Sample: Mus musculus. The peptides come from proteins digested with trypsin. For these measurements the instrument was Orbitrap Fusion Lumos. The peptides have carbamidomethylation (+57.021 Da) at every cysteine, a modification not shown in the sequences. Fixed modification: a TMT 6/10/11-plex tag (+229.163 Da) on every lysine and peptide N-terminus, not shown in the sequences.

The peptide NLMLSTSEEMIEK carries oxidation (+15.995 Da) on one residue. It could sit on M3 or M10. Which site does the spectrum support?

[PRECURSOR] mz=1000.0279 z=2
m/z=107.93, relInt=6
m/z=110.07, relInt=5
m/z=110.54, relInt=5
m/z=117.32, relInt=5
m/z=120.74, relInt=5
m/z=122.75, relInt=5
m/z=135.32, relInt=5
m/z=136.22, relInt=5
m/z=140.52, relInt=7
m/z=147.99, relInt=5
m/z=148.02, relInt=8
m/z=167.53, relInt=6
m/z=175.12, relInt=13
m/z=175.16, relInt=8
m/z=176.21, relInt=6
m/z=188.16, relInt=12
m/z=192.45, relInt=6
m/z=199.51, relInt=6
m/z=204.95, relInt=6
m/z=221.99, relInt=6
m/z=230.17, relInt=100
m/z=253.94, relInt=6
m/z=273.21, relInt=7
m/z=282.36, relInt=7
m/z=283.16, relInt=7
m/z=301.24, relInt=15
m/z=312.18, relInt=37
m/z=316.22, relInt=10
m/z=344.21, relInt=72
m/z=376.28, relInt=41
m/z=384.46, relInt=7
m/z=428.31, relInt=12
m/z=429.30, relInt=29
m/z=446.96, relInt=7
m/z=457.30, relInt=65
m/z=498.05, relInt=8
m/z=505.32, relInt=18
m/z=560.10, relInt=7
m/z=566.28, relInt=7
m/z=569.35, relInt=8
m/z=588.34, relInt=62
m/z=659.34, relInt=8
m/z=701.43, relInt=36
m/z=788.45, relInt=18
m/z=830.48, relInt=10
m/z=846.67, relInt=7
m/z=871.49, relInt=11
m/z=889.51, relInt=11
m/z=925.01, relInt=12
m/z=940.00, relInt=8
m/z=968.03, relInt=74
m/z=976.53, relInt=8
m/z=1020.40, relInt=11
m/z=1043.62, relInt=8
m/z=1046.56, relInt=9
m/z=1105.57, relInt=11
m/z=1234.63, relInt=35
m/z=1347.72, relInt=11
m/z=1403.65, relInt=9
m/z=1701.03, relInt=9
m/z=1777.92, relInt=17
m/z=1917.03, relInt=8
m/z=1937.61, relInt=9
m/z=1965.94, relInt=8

The modification sits at M10, so the peptide is NLMLSTSEEM(ox)IEK. b3 at 588.34, b4 at 701.43 and b9 at 1234.63 will fit M10 but will not fit M3.

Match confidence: 99%
Marked peaks: y1 (376.28); y2 (505.32); b1 (344.21); b2 (457.30); b3 (588.34); b4 (701.43); b5 (788.45); b6 (889.51); b7 (976.53); b8 (1105.57); b9 (1234.63); y5-CH4SO (830.48); y7-CH4SO (1046.56); y10-CH4SO (1347.72); b6-H2O (871.49); a1 (316.22); a2 (429.30); parent-CH4SO++ (968.03); intact tag (230.17)